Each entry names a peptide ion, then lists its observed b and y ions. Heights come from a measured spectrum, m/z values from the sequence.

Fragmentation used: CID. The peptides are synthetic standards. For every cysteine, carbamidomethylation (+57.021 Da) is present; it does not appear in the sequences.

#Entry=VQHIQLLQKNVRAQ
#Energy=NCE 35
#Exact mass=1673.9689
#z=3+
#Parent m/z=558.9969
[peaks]
mz:228.134 ab:8 [b2+], mz:358.214 ab:3 [y6++], mz:365.193 ab:7 [b3+], mz:374.215 ab:3 [y3+],
mz:416.756 ab:3 [b7++], mz:422.243 ab:2 [y7++], mz:473.283 ab:3 [y4+], mz:478.277 ab:8 [b4+],
mz:480.785 ab:1 [b8++], mz:535.327 ab:4 [y9++], mz:544.832 ab:2 [b9++], mz:587.326 ab:13 [y5+],
mz:599.357 ab:10 [y10++], mz:601.854 ab:3 [b10++], mz:606.336 ab:2 [b5+], mz:651.388 ab:3 [b11++],
mz:655.899 ab:25 [y11++], mz:715.421 ab:18 [y6+], mz:719.420 ab:4 [b6+], mz:724.428 ab:100 [y12++],
mz:764.957 ab:9 [b13++], mz:788.458 ab:4 [y13++], mz:832.504 ab:3 [b7+], mz:843.480 ab:5 [y7+],
mz:956.564 ab:1 [y8+], mz:960.562 ab:3 [b8+], mz:1197.706 ab:1 [y10+]
//

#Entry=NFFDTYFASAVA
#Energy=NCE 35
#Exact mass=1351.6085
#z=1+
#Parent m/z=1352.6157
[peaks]
mz:524.214 ab:1 [b4+], mz:625.262 ab:2 [b5+], mz:728.361 ab:1 [y7+], mz:788.325 ab:2 [b6+],
mz:829.409 ab:2 [y8+], mz:935.393 ab:9 [b7+], mz:944.436 ab:1 [y9+], mz:1093.463 ab:17 [b9+],
mz:1164.500 ab:6 [b10+], mz:1238.573 ab:1 [y11+], mz:1263.568 ab:100 [b11+]
//

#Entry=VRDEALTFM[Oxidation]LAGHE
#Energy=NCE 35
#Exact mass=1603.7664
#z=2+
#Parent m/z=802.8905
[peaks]
mz:285.119 ab:7 [y2+], mz:342.141 ab:7 [y3+], mz:371.204 ab:7 [b3+], mz:413.178 ab:10 [y4+],
mz:500.246 ab:7 [b4+], mz:526.262 ab:7 [y5+], mz:540.263 ab:2 [b9++], mz:553.271 ab:2 [y10++],
mz:571.283 ab:5 [b5+], mz:617.792 ab:7 [y11++], mz:632.324 ab:5 [b11++], mz:673.297 ab:22 [y6+],
mz:675.306 ab:7 [y12++], mz:684.367 ab:20 [b6+], mz:729.364 ab:100 [b13++], mz:753.356 ab:10 [y13++],
mz:785.415 ab:90 [b7+], mz:820.366 ab:7 [y7+], mz:921.413 ab:12 [y8+], mz:932.484 ab:12 [b8+],
mz:1034.498 ab:5 [y9+], mz:1079.519 ab:10 [b9+], mz:1105.535 ab:5 [y10+], mz:1192.603 ab:10 [b10+],
mz:1234.577 ab:2 [y11+], mz:1263.640 ab:17 [b11+], mz:1320.662 ab:12 [b12+], mz:1349.604 ab:2 [y12+]
//

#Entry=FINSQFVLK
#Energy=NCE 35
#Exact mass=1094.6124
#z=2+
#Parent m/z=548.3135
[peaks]
mz:260.197 ab:5 [y2+], mz:261.160 ab:20 [b2+], mz:359.265 ab:3 [y3+], mz:375.203 ab:6 [b3+],
mz:418.237 ab:2 [y7++], mz:462.235 ab:2 [b4+], mz:474.779 ab:1 [y8++], mz:506.334 ab:7 [y4+],
mz:590.293 ab:3 [b5+], mz:634.392 ab:4 [y5+], mz:721.424 ab:15 [y6+], mz:737.362 ab:2 [b6+],
mz:835.467 ab:100 [y7+], mz:836.430 ab:36 [b7+], mz:948.551 ab:2 [y8+], mz:949.514 ab:6 [b8+]
//

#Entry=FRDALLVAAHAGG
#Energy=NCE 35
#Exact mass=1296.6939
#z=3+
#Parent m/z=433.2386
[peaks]
mz:171.082 ab:3 [y4++], mz:204.098 ab:3 [y3+], mz:242.119 ab:9 [y6++], mz:245.624 ab:2 [b4++],
mz:291.653 ab:42 [y7++], mz:302.166 ab:2 [b5++], mz:304.177 ab:2 [b2+], mz:341.157 ab:6 [y4+],
mz:348.195 ab:17 [y8++], mz:358.708 ab:39 [b6++], mz:404.737 ab:19 [y9++], mz:408.242 ab:100 [b7++],
mz:412.194 ab:46 [y5+], mz:419.204 ab:9 [b3+], mz:443.761 ab:31 [b8++], mz:479.279 ab:16 [b9++],
mz:483.231 ab:66 [y6+], mz:490.241 ab:2 [b4+], mz:497.769 ab:4 [y11++], mz:547.809 ab:6 [b10++],
mz:575.820 ab:7 [y12++], mz:582.299 ab:32 [y7+], mz:583.327 ab:15 [b11++], mz:603.325 ab:15 [b5+],
mz:611.838 ab:19 [b12++], mz:695.383 ab:3 [y8+], mz:716.409 ab:26 [b6+], mz:815.477 ab:5 [b7+]
//

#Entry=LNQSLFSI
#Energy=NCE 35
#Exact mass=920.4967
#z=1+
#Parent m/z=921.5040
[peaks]
mz:356.193 ab:10 [b3+], mz:366.202 ab:2 [y3+], mz:443.225 ab:20 [b4+], mz:479.286 ab:2 [y4+],
mz:556.309 ab:61 [b5+], mz:566.318 ab:7 [y5+], mz:694.377 ab:16 [y6+], mz:703.377 ab:100 [b6+],
mz:790.409 ab:77 [b7+], mz:808.420 ab:15 [y7+]
//

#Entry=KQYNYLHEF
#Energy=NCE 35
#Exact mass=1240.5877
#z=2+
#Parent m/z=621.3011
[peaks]
mz:257.161 ab:2 [b2+], mz:295.129 ab:6 [y2+], mz:411.693 ab:9 [y6++], mz:420.224 ab:2 [b3+],
mz:432.188 ab:11 [y3+], mz:474.240 ab:100 [b7++], mz:534.267 ab:2 [b4+], mz:538.762 ab:72 [b8++],
mz:545.272 ab:7 [y4+], mz:557.254 ab:4 [y8++], mz:697.330 ab:3 [b5+], mz:708.335 ab:3 [y5+],
mz:810.414 ab:17 [b6+], mz:822.378 ab:3 [y6+], mz:947.473 ab:17 [b7+], mz:985.441 ab:11 [y7+],
mz:1113.500 ab:9 [y8+]
//

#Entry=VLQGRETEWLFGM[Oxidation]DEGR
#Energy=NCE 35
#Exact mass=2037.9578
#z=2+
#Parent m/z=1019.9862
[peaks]
mz:361.183 ab:100 [y3+], mz:398.240 ab:1 [b4+], mz:470.713 ab:1 [y8++], mz:476.210 ab:9 [y4+],
mz:554.341 ab:10 [b5+], mz:563.753 ab:1 [y9++], mz:623.245 ab:3 [y5+], mz:680.267 ab:13 [y6+],
mz:683.383 ab:19 [b6+], mz:708.867 ab:4 [b12++], mz:743.319 ab:1 [y12++], mz:782.385 ab:1 [b13++],
mz:784.431 ab:6 [b7+], mz:821.370 ab:1 [y13++], mz:827.335 ab:18 [y7+], mz:839.898 ab:3 [b14++],
mz:849.881 ab:8 [y14++], mz:913.474 ab:97 [b8+], mz:932.930 ab:3 [b16++], mz:940.419 ab:13 [y8+],
mz:970.452 ab:18 [y16++], mz:1099.553 ab:18 [b9+], mz:1126.499 ab:53 [y9+], mz:1212.637 ab:22 [b10+],
mz:1255.541 ab:5 [y10+], mz:1356.589 ab:15 [y11+], mz:1359.706 ab:24 [b11+], mz:1416.727 ab:4 [b12+],
mz:1485.631 ab:6 [y12+], mz:1563.762 ab:3 [b13+], mz:1678.789 ab:58 [b14+], mz:1807.832 ab:15 [b15+],
mz:1864.853 ab:3 [b16+]
//

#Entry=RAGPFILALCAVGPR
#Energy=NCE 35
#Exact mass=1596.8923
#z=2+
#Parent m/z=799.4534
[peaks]
mz:272.172 ab:8 [y2+], mz:285.167 ab:4 [b3+], mz:329.193 ab:8 [y3+], mz:378.232 ab:8 [b7++],
mz:382.220 ab:4 [b4+], mz:386.710 ab:21 [y7++], mz:413.750 ab:79 [b8++], mz:422.229 ab:4 [y8++],
mz:428.262 ab:4 [y4+], mz:470.292 ab:12 [b9++], mz:499.299 ab:12 [y5+], mz:529.288 ab:25 [b5+],
mz:535.313 ab:8 [y10++], mz:550.308 ab:8 [b10++], mz:585.826 ab:17 [b11++], mz:608.847 ab:17 [y11++],
mz:635.360 ab:38 [b12++], mz:642.372 ab:58 [b6+], mz:657.374 ab:4 [y12++], mz:659.329 ab:25 [y6+],
mz:663.871 ab:38 [b13++], mz:685.884 ab:21 [y13++], mz:712.398 ab:17 [b14++], mz:721.403 ab:38 [y14++],
mz:755.456 ab:100 [b7+], mz:772.413 ab:50 [y7+], mz:826.493 ab:21 [b8+], mz:843.451 ab:33 [y8+],
mz:939.577 ab:33 [b9+], mz:956.535 ab:54 [y9+], mz:1069.619 ab:33 [y10+], mz:1099.608 ab:17 [b10+],
mz:1170.645 ab:38 [b11+], mz:1216.687 ab:4 [y11+], mz:1269.714 ab:83 [b12+], mz:1313.740 ab:17 [y12+],
mz:1326.735 ab:38 [b13+], mz:1370.761 ab:42 [y13+], mz:1423.788 ab:29 [b14+], mz:1441.798 ab:50 [y14+]
//

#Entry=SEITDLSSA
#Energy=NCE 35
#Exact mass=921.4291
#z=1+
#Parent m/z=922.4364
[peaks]
mz:330.166 ab:9 [b3+], mz:377.203 ab:3 [y4+], mz:431.214 ab:4 [b4+], mz:492.230 ab:6 [y5+],
mz:546.241 ab:26 [b5+], mz:593.278 ab:11 [y6+], mz:659.325 ab:100 [b6+], mz:706.362 ab:12 [y7+],
mz:746.357 ab:90 [b7+], mz:833.389 ab:65 [b8+]
//

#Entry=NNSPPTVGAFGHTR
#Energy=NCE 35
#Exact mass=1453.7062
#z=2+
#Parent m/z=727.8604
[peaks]
mz:229.093 ab:3 [b2+], mz:276.167 ab:1 [y2+], mz:316.125 ab:3 [b3+], mz:413.178 ab:2 [b4+],
mz:470.247 ab:4 [y4+], mz:510.231 ab:1 [b5+], mz:521.775 ab:2 [y10++], mz:570.301 ab:100 [y11++],
mz:611.278 ab:1 [b6+], mz:613.817 ab:21 [y12++], mz:617.315 ab:6 [y5+], mz:670.839 ab:2 [y13++],
mz:688.353 ab:3 [y6+], mz:710.347 ab:37 [b7+], mz:745.374 ab:24 [y7+], mz:838.405 ab:1 [b9+],
mz:844.442 ab:4 [y8+], mz:945.490 ab:2 [y9+], mz:985.474 ab:1 [b10+], mz:1042.495 ab:10 [b11+],
mz:1139.596 ab:28 [y11+], mz:1179.554 ab:2 [b12+], mz:1226.628 ab:3 [y12+]
//

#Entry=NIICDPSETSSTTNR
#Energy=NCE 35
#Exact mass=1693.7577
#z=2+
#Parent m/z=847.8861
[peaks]
mz:289.162 ab:2 [y2+], mz:341.218 ab:26 [b3+], mz:390.210 ab:8 [y3+], mz:491.257 ab:9 [y4+],
mz:501.249 ab:9 [b4+], mz:540.252 ab:2 [y10++], mz:578.289 ab:11 [y5+], mz:616.276 ab:21 [b5+],
mz:665.321 ab:18 [y6+], mz:677.781 ab:10 [y12++], mz:713.329 ab:2 [b6+], mz:734.323 ab:85 [y13++],
mz:766.369 ab:28 [y7+], mz:790.865 ab:4 [y14++], mz:800.361 ab:3 [b7+], mz:895.412 ab:7 [y8+],
mz:929.403 ab:14 [b8+], mz:982.444 ab:6 [y9+], mz:1030.451 ab:10 [b9+], mz:1079.496 ab:100 [y10+],
mz:1117.483 ab:6 [b10+], mz:1194.523 ab:57 [y11+], mz:1204.515 ab:4 [b11+], mz:1305.563 ab:4 [b12+],
mz:1354.554 ab:79 [y12+], mz:1406.610 ab:2 [b13+], mz:1467.638 ab:24 [y13+], mz:1520.653 ab:3 [b14+]
//

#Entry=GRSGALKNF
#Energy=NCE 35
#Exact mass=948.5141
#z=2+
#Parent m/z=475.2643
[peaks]
mz:166.086 ab:2 [y1+], mz:214.130 ab:2 [b2+], mz:280.129 ab:24 [y2+], mz:335.703 ab:13 [b7++],
mz:392.725 ab:50 [b8++], mz:408.224 ab:8 [y3+], mz:429.220 ab:8 [b5+], mz:521.308 ab:2 [y4+],
mz:542.305 ab:46 [b6+], mz:670.399 ab:100 [b7+], mz:736.399 ab:2 [y7+]
//

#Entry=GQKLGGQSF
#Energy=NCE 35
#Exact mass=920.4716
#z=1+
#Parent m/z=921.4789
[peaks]
mz:314.182 ab:5 [b3+], mz:427.266 ab:48 [b4+], mz:484.288 ab:39 [b5+], mz:495.220 ab:2 [y5+],
mz:541.309 ab:20 [b6+], mz:608.304 ab:30 [y6+], mz:669.368 ab:65 [b7+], mz:736.399 ab:100 [y7+],
mz:756.400 ab:46 [b8+]
//